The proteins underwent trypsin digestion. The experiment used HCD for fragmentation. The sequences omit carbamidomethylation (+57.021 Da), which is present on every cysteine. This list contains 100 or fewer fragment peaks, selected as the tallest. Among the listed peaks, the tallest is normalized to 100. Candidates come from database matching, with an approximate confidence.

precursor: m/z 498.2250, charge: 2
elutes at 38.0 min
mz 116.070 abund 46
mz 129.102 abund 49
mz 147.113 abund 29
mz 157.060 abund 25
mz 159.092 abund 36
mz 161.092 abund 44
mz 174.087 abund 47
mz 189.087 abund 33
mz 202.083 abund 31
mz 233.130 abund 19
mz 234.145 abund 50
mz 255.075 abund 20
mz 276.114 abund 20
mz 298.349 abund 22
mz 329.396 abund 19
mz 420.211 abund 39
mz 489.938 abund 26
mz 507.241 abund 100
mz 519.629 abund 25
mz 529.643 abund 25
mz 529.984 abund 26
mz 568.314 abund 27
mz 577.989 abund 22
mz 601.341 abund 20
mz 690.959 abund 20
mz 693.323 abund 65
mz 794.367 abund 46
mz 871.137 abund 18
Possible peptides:
  NSTWSGESK 0.99
Monoisotopic mass: 994.4356 Da
Bond coverage: 6 of 8
Observed mass: 994.435 Da
Order taken from the database: N1-S2, G6-E7
Peak annotations: {"y(1)-H2O": 129.10, "y(1)": 147.11, "imm W": 159.09, "ST-CO internal": 161.09, "a(2)": 174.09, "ST internal": 189.09, "b(2)": 202.08, "y(2)": 234.15, "y(4)": 420.21, "y(5)": 507.24, "y(6)": 693.32, "y(7)": 794.37}